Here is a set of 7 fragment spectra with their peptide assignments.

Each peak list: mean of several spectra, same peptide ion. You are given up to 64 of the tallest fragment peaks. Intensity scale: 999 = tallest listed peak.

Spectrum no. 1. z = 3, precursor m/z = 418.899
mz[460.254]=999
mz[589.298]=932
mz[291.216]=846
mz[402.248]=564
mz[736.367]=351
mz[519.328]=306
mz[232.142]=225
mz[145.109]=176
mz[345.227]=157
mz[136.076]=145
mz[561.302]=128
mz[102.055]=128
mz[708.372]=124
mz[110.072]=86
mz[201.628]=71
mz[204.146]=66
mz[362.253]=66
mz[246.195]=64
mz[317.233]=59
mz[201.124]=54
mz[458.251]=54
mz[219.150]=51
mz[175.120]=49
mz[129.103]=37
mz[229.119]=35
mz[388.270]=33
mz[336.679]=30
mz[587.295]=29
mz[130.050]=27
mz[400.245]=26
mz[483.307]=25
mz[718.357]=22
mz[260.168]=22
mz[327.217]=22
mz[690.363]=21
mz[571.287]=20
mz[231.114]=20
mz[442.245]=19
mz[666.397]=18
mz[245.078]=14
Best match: [iTRAQ4plex]-SLDEFVEK[iTRAQ4plex] [99%]
Backbone bonds with an ion: 6 of 7
Annotation:
mz[460.254]=999 <b3>
mz[589.298]=932 <b4>
mz[291.216]=846 <y1>
mz[402.248]=564 <y2-H2O>
mz[736.367]=351 <b5>
mz[519.328]=306 <y3>
mz[232.142]=225 <b1>
mz[145.109]=176 <intact tag>
mz[345.227]=157 <b2>
mz[136.076]=145 <?>
mz[561.302]=128 <a4>
mz[102.055]=128 <imm. E>
mz[708.372]=124 <a5>
mz[110.072]=86 <?>
mz[201.628]=71 <y2-H2O 2+>
mz[204.146]=66 <a1>
mz[362.253]=66 <?>
mz[246.195]=64 <?>
mz[317.233]=59 <a2>
mz[201.124]=54 <internal-LD-CO>
mz[458.251]=54 <?>
mz[219.150]=51 <?>
mz[175.120]=49 <?>
mz[129.103]=37 <?>
mz[229.119]=35 <internal-LD>
mz[388.270]=33 <?>
mz[336.679]=30 <?>
mz[587.295]=29 <?>
mz[130.050]=27 <?>
mz[400.245]=26 <?>
mz[483.307]=25 <?>
mz[718.357]=22 <b5-H2O>
mz[260.168]=22 <y3 2+>
mz[327.217]=22 <b2-H2O>
mz[690.363]=21 <?>
mz[571.287]=20 <b4-H2O>
mz[231.114]=20 <?>
mz[442.245]=19 <b3-H2O>
mz[666.397]=18 <y4>
mz[245.078]=14 <internal-DE>

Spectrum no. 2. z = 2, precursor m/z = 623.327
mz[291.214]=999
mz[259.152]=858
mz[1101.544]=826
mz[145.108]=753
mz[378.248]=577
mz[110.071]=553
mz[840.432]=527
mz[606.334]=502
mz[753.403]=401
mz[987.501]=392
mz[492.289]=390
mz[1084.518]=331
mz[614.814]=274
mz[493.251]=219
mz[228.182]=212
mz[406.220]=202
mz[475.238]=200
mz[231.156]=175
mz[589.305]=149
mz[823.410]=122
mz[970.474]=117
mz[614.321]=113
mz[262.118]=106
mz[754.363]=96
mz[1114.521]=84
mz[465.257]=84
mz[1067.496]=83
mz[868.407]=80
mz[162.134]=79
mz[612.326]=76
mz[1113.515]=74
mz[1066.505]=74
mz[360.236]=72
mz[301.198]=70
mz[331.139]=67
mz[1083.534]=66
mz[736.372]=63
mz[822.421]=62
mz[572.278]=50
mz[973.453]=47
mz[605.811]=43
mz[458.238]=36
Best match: [iTRAQ4plex]-NFSFNNSK[iTRAQ4plex] [99%]
Backbone bonds with an ion: 7 of 7
Annotation:
mz[291.214]=999 <y1>
mz[259.152]=858 <b1>
mz[1101.544]=826 <?>
mz[145.108]=753 <intact tag>
mz[378.248]=577 <y2>
mz[110.071]=553 <?>
mz[840.432]=527 <y6>
mz[606.334]=502 <y4>
mz[753.403]=401 <y5>
mz[987.501]=392 <y7>
mz[492.289]=390 <y3>
mz[1084.518]=331 <?>
mz[614.814]=274 <precursor-NH3 2+>
mz[493.251]=219 <b3>
mz[228.182]=212 <?>
mz[406.220]=202 <b2>
mz[475.238]=200 <b3-H2O>
mz[231.156]=175 <a1>
mz[589.305]=149 <y4-NH3>
mz[823.410]=122 <y6-NH3>
mz[970.474]=117 <y7-NH3>
mz[614.321]=113 <precursor-H2O 2+>
mz[262.118]=106 <internal-FN>
mz[754.363]=96 <b5>
mz[1114.521]=84 <?>
mz[465.257]=84 <a3>
mz[1067.496]=83 <?>
mz[868.407]=80 <b6>
mz[162.134]=79 <?>
mz[612.326]=76 <?>
mz[1113.515]=74 <?>
mz[1066.505]=74 <?>
mz[360.236]=72 <y2-H2O>
mz[301.198]=70 <?>
mz[331.139]=67 <?>
mz[1083.534]=66 <?>
mz[736.372]=63 <?>
mz[822.421]=62 <y6-H2O>
mz[572.278]=50 <?>
mz[973.453]=47 <?>
mz[605.811]=43 <?>
mz[458.238]=36 <?>

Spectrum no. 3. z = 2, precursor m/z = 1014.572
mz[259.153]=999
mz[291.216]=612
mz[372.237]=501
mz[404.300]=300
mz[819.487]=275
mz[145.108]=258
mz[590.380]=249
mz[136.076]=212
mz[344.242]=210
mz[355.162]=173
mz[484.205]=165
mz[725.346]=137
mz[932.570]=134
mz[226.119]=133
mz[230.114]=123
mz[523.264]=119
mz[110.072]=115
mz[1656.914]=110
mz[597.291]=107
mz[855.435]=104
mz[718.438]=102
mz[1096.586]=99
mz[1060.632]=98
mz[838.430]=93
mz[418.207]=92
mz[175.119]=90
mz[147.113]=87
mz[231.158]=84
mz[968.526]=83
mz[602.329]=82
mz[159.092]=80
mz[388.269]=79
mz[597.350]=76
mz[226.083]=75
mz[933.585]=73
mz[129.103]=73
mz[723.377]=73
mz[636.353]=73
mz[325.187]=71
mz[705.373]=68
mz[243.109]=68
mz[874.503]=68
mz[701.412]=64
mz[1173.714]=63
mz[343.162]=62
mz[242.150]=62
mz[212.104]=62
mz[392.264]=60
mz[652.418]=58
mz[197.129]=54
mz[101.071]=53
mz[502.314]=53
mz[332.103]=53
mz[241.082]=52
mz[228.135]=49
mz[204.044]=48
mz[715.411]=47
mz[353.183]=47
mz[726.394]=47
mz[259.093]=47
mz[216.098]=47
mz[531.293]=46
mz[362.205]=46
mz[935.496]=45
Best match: [iTRAQ4plex]-NIPQEELQITQWIK[iTRAQ4plex] [99%]
Backbone bonds with an ion: 12 of 13
Annotation:
mz[259.153]=999 <b1>
mz[291.216]=612 <y1>
mz[372.237]=501 <b2>
mz[404.300]=300 <y2>
mz[819.487]=275 <y5>
mz[145.108]=258 <intact tag>
mz[590.380]=249 <y3>
mz[136.076]=212 <?>
mz[344.242]=210 <a2>
mz[355.162]=173 <internal-PQE>
mz[484.205]=165 <internal-PQEE>
mz[725.346]=137 <internal-PQEELQ>
mz[932.570]=134 <y6>
mz[226.119]=133 <internal-PQ>
mz[230.114]=123 <internal-TQ>
mz[523.264]=119 <?>
mz[110.072]=115 <?>
mz[1656.914]=110 <y12>
mz[597.291]=107 <internal-PQEEL>
mz[855.435]=104 <b6>
mz[718.438]=102 <y4>
mz[1096.586]=99 <b8>
mz[1060.632]=98 <y7>
mz[838.430]=93 <?>
mz[418.207]=92 <?>
mz[175.119]=90 <?>
mz[147.113]=87 <?>
mz[231.158]=84 <a1>
mz[968.526]=83 <b7>
mz[602.329]=82 <?>
mz[159.092]=80 <imm. W>
mz[388.269]=79 <?>
mz[597.350]=76 <b4>
mz[226.083]=75 <?>
mz[933.585]=73 <y6 isotope>
mz[129.103]=73 <?>
mz[723.377]=73 <?>
mz[636.353]=73 <?>
mz[325.187]=71 <?>
mz[705.373]=68 <?>
mz[243.109]=68 <?>
mz[874.503]=68 <?>
mz[701.412]=64 <y4-NH3>
mz[1173.714]=63 <y8>
mz[343.162]=62 <?>
mz[242.150]=62 <internal-LQ>
mz[212.104]=62 <internal-TQ-H2O>
mz[392.264]=60 <?>
mz[652.418]=58 <?>
mz[197.129]=54 <?>
mz[101.071]=53 <imm. Q>
mz[502.314]=53 <?>
mz[332.103]=53 <?>
mz[241.082]=52 <internal-EE-H2O>
mz[228.135]=49 <?>
mz[204.044]=48 <?>
mz[715.411]=47 <?>
mz[353.183]=47 <?>
mz[726.394]=47 <b5>
mz[259.093]=47 <internal-EE>
mz[216.098]=47 <?>
mz[531.293]=46 <?>
mz[362.205]=46 <?>
mz[935.496]=45 <?>

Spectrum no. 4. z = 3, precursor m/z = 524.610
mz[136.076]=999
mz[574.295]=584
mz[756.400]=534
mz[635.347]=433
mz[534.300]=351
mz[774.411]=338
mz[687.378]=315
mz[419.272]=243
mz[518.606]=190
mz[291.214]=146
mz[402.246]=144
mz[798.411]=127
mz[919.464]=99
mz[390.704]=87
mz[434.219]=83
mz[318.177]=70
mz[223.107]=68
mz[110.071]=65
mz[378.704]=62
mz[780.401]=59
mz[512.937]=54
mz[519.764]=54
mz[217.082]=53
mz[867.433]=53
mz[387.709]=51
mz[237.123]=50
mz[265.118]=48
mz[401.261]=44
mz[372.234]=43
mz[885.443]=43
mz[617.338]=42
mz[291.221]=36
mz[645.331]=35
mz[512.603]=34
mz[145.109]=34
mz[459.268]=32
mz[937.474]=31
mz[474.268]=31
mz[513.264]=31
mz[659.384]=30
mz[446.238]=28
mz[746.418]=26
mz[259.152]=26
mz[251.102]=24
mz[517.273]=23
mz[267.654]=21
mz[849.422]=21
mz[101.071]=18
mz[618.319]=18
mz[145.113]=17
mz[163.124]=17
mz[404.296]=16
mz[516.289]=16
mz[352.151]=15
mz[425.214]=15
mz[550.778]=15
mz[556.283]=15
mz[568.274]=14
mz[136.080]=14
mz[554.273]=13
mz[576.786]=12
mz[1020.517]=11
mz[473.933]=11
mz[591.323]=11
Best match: [iTRAQ4plex]-NISDLSYTDQK[iTRAQ4plex] [99%]
Backbone bonds with an ion: 10 of 10
Annotation:
mz[136.076]=999 <imm. Y>
mz[574.295]=584 <b4>
mz[756.400]=534 <b6-H2O>
mz[635.347]=433 <y4>
mz[534.300]=351 <y3>
mz[774.411]=338 <b6>
mz[687.378]=315 <b5>
mz[419.272]=243 <y2>
mz[518.606]=190 <precursor-H2O 3+>
mz[291.214]=146 <y1>
mz[402.246]=144 <y2-NH3>
mz[798.411]=127 <y5>
mz[919.464]=99 <b7-H2O>
mz[390.704]=87 <y5-H2O 2+>
mz[434.219]=83 <y6-H2O 2+>
mz[318.177]=70 <y4 2+>
mz[223.107]=68 <internal-SY-CO>
mz[110.071]=65 <?>
mz[378.704]=62 <?>
mz[780.401]=59 <y5-H2O>
mz[512.937]=54 <?>
mz[519.764]=54 <?>
mz[217.082]=53 <internal-TD>
mz[867.433]=53 <y6-H2O>
mz[387.709]=51 <?>
mz[237.123]=50 <internal-YT-CO>
mz[265.118]=48 <internal-YT>
mz[401.261]=44 <y2-H2O>
mz[372.234]=43 <b2>
mz[885.443]=43 <y6>
mz[617.338]=42 <y4-H2O>
mz[291.221]=36 <?>
mz[645.331]=35 <?>
mz[512.603]=34 <?>
mz[145.109]=34 <intact tag>
mz[459.268]=32 <b3>
mz[937.474]=31 <b7>
mz[474.268]=31 <?>
mz[513.264]=31 <?>
mz[659.384]=30 <a5>
mz[446.238]=28 <?>
mz[746.418]=26 <a6>
mz[259.152]=26 <b1>
mz[251.102]=24 <internal-SY>
mz[517.273]=23 <y3-NH3>
mz[267.654]=21 <y3 2+>
mz[849.422]=21 <?>
mz[101.071]=18 <imm. Q>
mz[618.319]=18 <y4-NH3>
mz[145.113]=17 <?>
mz[163.124]=17 <?>
mz[404.296]=16 <?>
mz[516.289]=16 <y3-H2O>
mz[352.151]=15 <internal-SYT>
mz[425.214]=15 <?>
mz[550.778]=15 <?>
mz[556.283]=15 <b4-H2O>
mz[568.274]=14 <?>
mz[136.080]=14 <?>
mz[554.273]=13 <?>
mz[576.786]=12 <?>
mz[1020.517]=11 <b8-H2O>
mz[473.933]=11 <?>
mz[591.323]=11 <?>

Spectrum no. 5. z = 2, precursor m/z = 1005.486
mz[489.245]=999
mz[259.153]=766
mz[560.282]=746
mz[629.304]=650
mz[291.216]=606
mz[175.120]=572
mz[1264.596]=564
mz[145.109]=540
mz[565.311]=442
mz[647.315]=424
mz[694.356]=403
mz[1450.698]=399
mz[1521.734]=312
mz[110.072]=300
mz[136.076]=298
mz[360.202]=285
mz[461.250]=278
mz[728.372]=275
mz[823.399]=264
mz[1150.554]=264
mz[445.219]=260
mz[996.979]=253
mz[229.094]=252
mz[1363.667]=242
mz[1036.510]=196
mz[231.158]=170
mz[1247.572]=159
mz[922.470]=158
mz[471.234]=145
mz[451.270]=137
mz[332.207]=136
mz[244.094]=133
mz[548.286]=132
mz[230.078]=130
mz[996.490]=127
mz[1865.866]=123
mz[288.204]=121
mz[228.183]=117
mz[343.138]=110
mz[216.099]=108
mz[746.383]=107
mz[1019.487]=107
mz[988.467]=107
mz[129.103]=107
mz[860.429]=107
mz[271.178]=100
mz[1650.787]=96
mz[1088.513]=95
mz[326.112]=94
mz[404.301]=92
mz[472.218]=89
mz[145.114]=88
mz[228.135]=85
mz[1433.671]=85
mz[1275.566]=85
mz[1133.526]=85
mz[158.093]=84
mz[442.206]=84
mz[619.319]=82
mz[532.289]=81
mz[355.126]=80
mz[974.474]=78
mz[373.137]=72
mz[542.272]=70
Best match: [iTRAQ4plex]-NTEASVNNNVEENYLR [99%]
Backbone bonds with an ion: 15 of 15
Annotation:
mz[489.245]=999 <b3>
mz[259.153]=766 <b1>
mz[560.282]=746 <b4>
mz[629.304]=650 <b5-H2O>
mz[291.216]=606 <?>
mz[175.120]=572 <y1>
mz[1264.596]=564 <y10>
mz[145.109]=540 <intact tag>
mz[565.311]=442 <y4>
mz[647.315]=424 <b5>
mz[694.356]=403 <y5>
mz[1450.698]=399 <y12>
mz[1521.734]=312 <y13>
mz[110.072]=300 <?>
mz[136.076]=298 <imm. Y>
mz[360.202]=285 <b2>
mz[461.250]=278 <a3>
mz[728.372]=275 <b6-H2O>
mz[823.399]=264 <y6>
mz[1150.554]=264 <y9>
mz[445.219]=260 <?>
mz[996.979]=253 <precursor-NH3 2+>
mz[229.094]=252 <internal-NN>
mz[1363.667]=242 <y11>
mz[1036.510]=196 <y8>
mz[231.158]=170 <a1>
mz[1247.572]=159 <y10-NH3>
mz[922.470]=158 <y7>
mz[471.234]=145 <b3-H2O>
mz[451.270]=137 <y3>
mz[332.207]=136 <a2>
mz[244.094]=133 <internal-EN>
mz[548.286]=132 <y4-NH3>
mz[230.078]=130 <?>
mz[996.490]=127 <precursor-H2O 2+>
mz[1865.866]=123 <?>
mz[288.204]=121 <y2>
mz[228.183]=117 <?>
mz[343.138]=110 <internal-NNN>
mz[216.099]=108 <internal-EN-CO>
mz[746.383]=107 <b6>
mz[1019.487]=107 <y8-NH3>
mz[988.467]=107 <?>
mz[129.103]=107 <?>
mz[860.429]=107 <b7>
mz[271.178]=100 <y2-NH3>
mz[1650.787]=96 <y14>
mz[1088.513]=95 <b9>
mz[326.112]=94 <?>
mz[404.301]=92 <?>
mz[472.218]=89 <b3-NH3>
mz[145.114]=88 <?>
mz[228.135]=85 <?>
mz[1433.671]=85 <y12-NH3>
mz[1275.566]=85 <?>
mz[1133.526]=85 <y9-NH3>
mz[158.093]=84 <y1-NH3>
mz[442.206]=84 <internal-VNNN>
mz[619.319]=82 <a5>
mz[532.289]=81 <a4>
mz[355.126]=80 <internal-EEN-H2O>
mz[974.474]=78 <b8>
mz[373.137]=72 <internal-EEN>
mz[542.272]=70 <b4-H2O>

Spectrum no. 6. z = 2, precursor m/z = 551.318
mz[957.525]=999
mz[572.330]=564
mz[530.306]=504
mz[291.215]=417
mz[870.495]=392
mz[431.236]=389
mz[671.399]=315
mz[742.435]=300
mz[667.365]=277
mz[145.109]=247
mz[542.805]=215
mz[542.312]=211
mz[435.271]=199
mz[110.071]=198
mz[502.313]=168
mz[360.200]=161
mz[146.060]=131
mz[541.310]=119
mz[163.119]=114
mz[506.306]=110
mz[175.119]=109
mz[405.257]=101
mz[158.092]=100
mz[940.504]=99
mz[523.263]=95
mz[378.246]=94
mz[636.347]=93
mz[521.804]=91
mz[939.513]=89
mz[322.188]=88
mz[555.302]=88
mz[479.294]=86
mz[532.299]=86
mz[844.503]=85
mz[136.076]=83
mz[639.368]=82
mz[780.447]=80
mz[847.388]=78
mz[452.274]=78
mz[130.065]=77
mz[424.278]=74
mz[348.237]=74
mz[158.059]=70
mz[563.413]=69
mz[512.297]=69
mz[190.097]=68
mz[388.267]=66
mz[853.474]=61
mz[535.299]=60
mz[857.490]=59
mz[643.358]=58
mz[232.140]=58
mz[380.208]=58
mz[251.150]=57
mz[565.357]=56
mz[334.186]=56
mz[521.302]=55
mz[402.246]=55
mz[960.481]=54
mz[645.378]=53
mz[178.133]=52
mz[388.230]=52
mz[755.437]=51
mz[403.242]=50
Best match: [iTRAQ4plex]-SQAVHIFR [99%]
Backbone bonds with an ion: 7 of 7
Annotation:
mz[957.525]=999 <?>
mz[572.330]=564 <y4>
mz[530.306]=504 <b4>
mz[291.215]=417 <?>
mz[870.495]=392 <y7>
mz[431.236]=389 <b3>
mz[671.399]=315 <y5>
mz[742.435]=300 <y6>
mz[667.365]=277 <b5>
mz[145.109]=247 <intact tag>
mz[542.805]=215 <precursor-NH3 2+>
mz[542.312]=211 <precursor-H2O 2+>
mz[435.271]=199 <y3>
mz[110.071]=198 <imm. H>
mz[502.313]=168 <a4>
mz[360.200]=161 <b2>
mz[146.060]=131 <?>
mz[541.310]=119 <?>
mz[163.119]=114 <?>
mz[506.306]=110 <?>
mz[175.119]=109 <y1>
mz[405.257]=101 <?>
mz[158.092]=100 <y1-NH3>
mz[940.504]=99 <?>
mz[523.263]=95 <?>
mz[378.246]=94 <?>
mz[636.347]=93 <?>
mz[521.804]=91 <?>
mz[939.513]=89 <?>
mz[322.188]=88 <y2>
mz[555.302]=88 <y4-NH3>
mz[479.294]=86 <?>
mz[532.299]=86 <?>
mz[844.503]=85 <?>
mz[136.076]=83 <?>
mz[639.368]=82 <a5>
mz[780.447]=80 <b6>
mz[847.388]=78 <?>
mz[452.274]=78 <?>
mz[130.065]=77 <?>
mz[424.278]=74 <?>
mz[348.237]=74 <?>
mz[158.059]=70 <?>
mz[563.413]=69 <?>
mz[512.297]=69 <b4-H2O>
mz[190.097]=68 <?>
mz[388.267]=66 <?>
mz[853.474]=61 <y7-NH3>
mz[535.299]=60 <?>
mz[857.490]=59 <?>
mz[643.358]=58 <?>
mz[232.140]=58 <b1>
mz[380.208]=58 <?>
mz[251.150]=57 <internal-HI>
mz[565.357]=56 <?>
mz[334.186]=56 <b5 2+>
mz[521.302]=55 <?>
mz[402.246]=55 <?>
mz[960.481]=54 <?>
mz[645.378]=53 <?>
mz[178.133]=52 <?>
mz[388.230]=52 <?>
mz[755.437]=51 <?>
mz[403.242]=50 <a3>

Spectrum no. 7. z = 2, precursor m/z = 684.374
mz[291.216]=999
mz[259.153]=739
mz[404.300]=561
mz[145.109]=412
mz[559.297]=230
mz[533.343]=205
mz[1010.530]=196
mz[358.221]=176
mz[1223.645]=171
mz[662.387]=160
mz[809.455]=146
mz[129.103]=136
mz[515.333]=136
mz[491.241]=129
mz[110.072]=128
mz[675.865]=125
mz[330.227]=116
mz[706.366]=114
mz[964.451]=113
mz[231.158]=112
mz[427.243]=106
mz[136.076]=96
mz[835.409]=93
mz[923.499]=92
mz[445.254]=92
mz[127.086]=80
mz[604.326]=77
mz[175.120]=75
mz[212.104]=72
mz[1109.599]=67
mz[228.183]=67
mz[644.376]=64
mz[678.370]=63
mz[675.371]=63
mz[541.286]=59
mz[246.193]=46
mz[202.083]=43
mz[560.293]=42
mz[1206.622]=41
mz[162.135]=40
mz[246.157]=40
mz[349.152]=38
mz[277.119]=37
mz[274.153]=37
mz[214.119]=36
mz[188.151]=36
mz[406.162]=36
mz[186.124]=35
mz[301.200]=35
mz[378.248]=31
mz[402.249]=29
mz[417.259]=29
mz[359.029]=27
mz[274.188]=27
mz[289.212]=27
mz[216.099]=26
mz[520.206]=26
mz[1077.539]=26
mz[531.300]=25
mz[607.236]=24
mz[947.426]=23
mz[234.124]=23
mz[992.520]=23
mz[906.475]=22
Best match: [iTRAQ4plex]-NVSNFEEIK[iTRAQ4plex] [99%]
Backbone bonds with an ion: 8 of 8
Annotation:
mz[291.216]=999 <y1>
mz[259.153]=739 <b1>
mz[404.300]=561 <y2>
mz[145.109]=412 <intact tag>
mz[559.297]=230 <b4>
mz[533.343]=205 <y3>
mz[1010.530]=196 <y7>
mz[358.221]=176 <b2>
mz[1223.645]=171 <?>
mz[662.387]=160 <y4>
mz[809.455]=146 <y5>
mz[129.103]=136 <?>
mz[515.333]=136 <y3-H2O>
mz[491.241]=129 <?>
mz[110.072]=128 <?>
mz[675.865]=125 <precursor-NH3 2+>
mz[330.227]=116 <a2>
mz[706.366]=114 <b5>
mz[964.451]=113 <b7>
mz[231.158]=112 <a1>
mz[427.243]=106 <b3-H2O>
mz[136.076]=96 <?>
mz[835.409]=93 <b6>
mz[923.499]=92 <y6>
mz[445.254]=92 <b3>
mz[127.086]=80 <?>
mz[604.326]=77 <?>
mz[175.120]=75 <?>
mz[212.104]=72 <?>
mz[1109.599]=67 <y8>
mz[228.183]=67 <?>
mz[644.376]=64 <y4-H2O>
mz[678.370]=63 <a5>
mz[675.371]=63 <precursor-H2O 2+>
mz[541.286]=59 <b4-H2O>
mz[246.193]=46 <?>
mz[202.083]=43 <internal-SN>
mz[560.293]=42 <b4 isotope>
mz[1206.622]=41 <?>
mz[162.135]=40 <?>
mz[246.157]=40 <?>
mz[349.152]=38 <internal-SNF>
mz[277.119]=37 <internal-FE>
mz[274.153]=37 <?>
mz[214.119]=36 <?>
mz[188.151]=36 <?>
mz[406.162]=36 <internal-FEE>
mz[186.124]=35 <?>
mz[301.200]=35 <?>
mz[378.248]=31 <?>
mz[402.249]=29 <?>
mz[417.259]=29 <a3>
mz[359.029]=27 <?>
mz[274.188]=27 <y1-NH3>
mz[289.212]=27 <?>
mz[216.099]=26 <?>
mz[520.206]=26 <internal-NFEE>
mz[1077.539]=26 <b8>
mz[531.300]=25 <a4>
mz[607.236]=24 <?>
mz[947.426]=23 <b7-NH3>
mz[234.124]=23 <?>
mz[992.520]=23 <y7-H2O>
mz[906.475]=22 <y6-NH3>

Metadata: Source organism: Plasmodium falciparum. MS/MS fragmentation: HCD.